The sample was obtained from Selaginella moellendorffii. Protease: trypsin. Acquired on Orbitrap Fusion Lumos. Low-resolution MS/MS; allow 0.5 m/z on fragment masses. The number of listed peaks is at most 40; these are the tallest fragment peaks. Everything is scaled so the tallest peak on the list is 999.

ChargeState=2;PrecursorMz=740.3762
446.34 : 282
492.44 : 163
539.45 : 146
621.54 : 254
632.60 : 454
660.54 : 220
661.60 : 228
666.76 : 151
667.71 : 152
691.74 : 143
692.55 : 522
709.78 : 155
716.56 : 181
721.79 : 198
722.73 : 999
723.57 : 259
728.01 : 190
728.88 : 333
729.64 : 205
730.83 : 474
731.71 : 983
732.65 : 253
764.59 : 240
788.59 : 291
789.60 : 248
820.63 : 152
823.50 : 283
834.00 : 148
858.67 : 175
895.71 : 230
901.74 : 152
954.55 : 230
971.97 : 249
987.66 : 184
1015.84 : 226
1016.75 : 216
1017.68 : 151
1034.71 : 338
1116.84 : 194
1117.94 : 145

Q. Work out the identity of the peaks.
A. [(446.34, "y3+"), (660.54, "y5+"), (788.59, "y6+"), (901.74, "y7+"), (1015.84, "y8+"), (1116.84, "y9+"), (632.60, "y10++"), (692.55, "b6+"), (820.63, "b7+"), (1034.71, "b9+"), (731.71, "p-H2O++"), (1117.94, "y9+ M+1")]

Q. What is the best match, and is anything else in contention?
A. DTFTNLQDVWLK
Est. probability: 0.99
Not ruled out: none